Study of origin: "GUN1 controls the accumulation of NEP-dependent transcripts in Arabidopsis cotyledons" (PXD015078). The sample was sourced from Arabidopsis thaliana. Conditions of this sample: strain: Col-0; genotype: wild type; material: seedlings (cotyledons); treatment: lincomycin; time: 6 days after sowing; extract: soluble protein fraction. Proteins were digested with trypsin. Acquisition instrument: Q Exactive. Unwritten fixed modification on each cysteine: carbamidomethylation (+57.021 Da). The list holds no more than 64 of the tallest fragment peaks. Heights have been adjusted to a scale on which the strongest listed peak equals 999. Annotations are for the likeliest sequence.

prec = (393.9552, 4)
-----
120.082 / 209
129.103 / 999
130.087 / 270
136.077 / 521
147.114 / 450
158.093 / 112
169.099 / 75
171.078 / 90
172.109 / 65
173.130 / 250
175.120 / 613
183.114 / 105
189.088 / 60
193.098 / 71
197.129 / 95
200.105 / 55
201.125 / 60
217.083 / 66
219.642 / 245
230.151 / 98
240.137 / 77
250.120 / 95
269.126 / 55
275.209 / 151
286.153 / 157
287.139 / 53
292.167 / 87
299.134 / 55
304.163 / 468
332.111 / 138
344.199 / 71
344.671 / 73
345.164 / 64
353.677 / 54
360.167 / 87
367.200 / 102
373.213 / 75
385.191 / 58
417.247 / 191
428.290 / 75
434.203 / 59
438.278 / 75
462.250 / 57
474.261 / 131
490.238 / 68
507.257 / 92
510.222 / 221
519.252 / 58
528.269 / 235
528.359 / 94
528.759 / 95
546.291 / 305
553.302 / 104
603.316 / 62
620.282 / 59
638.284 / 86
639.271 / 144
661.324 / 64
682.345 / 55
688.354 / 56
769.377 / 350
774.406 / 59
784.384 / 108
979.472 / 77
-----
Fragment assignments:
  147.11 y(1)
  275.21 y(2)
  438.28 y(3)
  219.64 y(3)²⁺
  553.30 y(4)
  682.35 y(5)
  769.38 y(6)
  385.19 y(6)²⁺
  230.15 b(2)
  344.20 b(3)
  507.26 b(4)
  129.10 y(1)-H2O
  130.09 y(1)-NH3
  490.24 b(4)-NH3
  344.67 b(6)-NH3²⁺
  332.11 internal SED
  136.08 Imm-Y
Best match: TKNYPTVSEDYKK
Confidence: 99%
Elemental formula: C70H109N17O24
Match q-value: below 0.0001
Protein match: L-ascorbate peroxidase 1, cytosolic (APX1, Q05431)
Residues: 2-14
Observed mass: 1571.792 Da